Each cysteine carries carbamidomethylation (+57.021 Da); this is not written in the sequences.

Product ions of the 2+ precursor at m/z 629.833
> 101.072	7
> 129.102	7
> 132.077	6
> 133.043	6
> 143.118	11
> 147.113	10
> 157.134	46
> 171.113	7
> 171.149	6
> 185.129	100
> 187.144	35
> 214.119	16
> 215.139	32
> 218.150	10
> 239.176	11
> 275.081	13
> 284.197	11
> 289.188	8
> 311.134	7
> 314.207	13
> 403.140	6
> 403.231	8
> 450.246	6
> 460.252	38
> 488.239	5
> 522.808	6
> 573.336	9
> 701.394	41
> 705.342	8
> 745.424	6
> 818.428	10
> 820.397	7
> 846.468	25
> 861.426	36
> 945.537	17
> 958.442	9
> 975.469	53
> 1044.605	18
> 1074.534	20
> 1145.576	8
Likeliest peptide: IAVNCAGIGNAAK
Confidence: 99%
Not ruled out: none in contention
Mods: only the fixed ones; Molecular formula: C52H91N17O17S; Intensity explained: 68%; Source protein: Oxidoreductase (FRAAL4779, Q0RGG7); Order not shown by the fragments: A6-G7
Matched peaks: y1 at 147.113; y2 at 218.150; y3 at 289.188; y4 at 403.231; y5 at 460.252; y6 at 573.336; y8 at 701.394; y9 at 861.426; y10 at 975.469; y10++ at 488.239; y11 at 1074.534; y12 at 1145.576; b2 at 185.129; b3 at 284.197; y1-H2O at 129.102; y10-NH3 at 958.442; a2 at 157.134; internal AV-CO at 143.118; internal AV at 171.113; internal VN at 214.119; internal NC at 275.081; internal NCAG at 403.140; imm(C(cam)) at 133.043

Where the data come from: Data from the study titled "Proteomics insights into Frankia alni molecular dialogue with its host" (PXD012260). Sample: Frankia alni ACN14a. Sample details: strain: ACN14a. For digestion, trypsin was used. MS used: Q Exactive.